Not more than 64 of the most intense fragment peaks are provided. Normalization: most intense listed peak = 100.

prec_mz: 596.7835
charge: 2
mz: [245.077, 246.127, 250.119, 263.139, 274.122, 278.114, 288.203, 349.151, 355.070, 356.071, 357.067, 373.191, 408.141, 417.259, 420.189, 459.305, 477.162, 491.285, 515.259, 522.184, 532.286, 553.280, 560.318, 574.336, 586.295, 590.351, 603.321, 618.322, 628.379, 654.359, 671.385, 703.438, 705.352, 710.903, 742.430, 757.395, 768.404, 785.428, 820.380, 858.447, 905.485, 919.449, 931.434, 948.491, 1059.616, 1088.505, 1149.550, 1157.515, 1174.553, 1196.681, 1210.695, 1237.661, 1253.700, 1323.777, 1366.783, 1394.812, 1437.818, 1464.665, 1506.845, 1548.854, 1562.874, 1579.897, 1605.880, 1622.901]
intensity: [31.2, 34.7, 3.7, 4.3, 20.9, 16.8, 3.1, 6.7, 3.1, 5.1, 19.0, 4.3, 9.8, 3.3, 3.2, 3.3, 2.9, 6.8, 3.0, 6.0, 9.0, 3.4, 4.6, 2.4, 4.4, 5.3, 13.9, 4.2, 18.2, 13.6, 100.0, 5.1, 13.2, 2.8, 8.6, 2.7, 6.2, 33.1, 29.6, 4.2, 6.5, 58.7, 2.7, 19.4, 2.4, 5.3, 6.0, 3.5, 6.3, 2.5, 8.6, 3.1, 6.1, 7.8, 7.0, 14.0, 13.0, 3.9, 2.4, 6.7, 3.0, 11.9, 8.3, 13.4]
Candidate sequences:
#1 C(+57.02)IVDSSGDALR [almost certain]
Modified residues: carbamidomethylation on C1 | Theoretical neutral mass: 1191.5554 Da | Precursor error: -2.5 ppm | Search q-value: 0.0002 | Organism: Enterobacter cloacae | Stretches of unproven order: C1-I2, S6-A9, L10-R11
Assignments:
246.13 → a2
274.12 → b2
288.20 → y2
373.19 → b3
618.32 → y6
705.35 → y7
820.38 → y8
919.45 → y9

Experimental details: Origin (species): Enterobacter cloacae. Experimental condition: strain: ATCC 23355; material: cell lysate; extract: streptavidin enrichment of click-labelled proteins. The proteins underwent trypsin digestion. Recorded on Q Exactive Plus. Where isotope peaks gave a fragment's charge, it was converted to its singly charged m/z.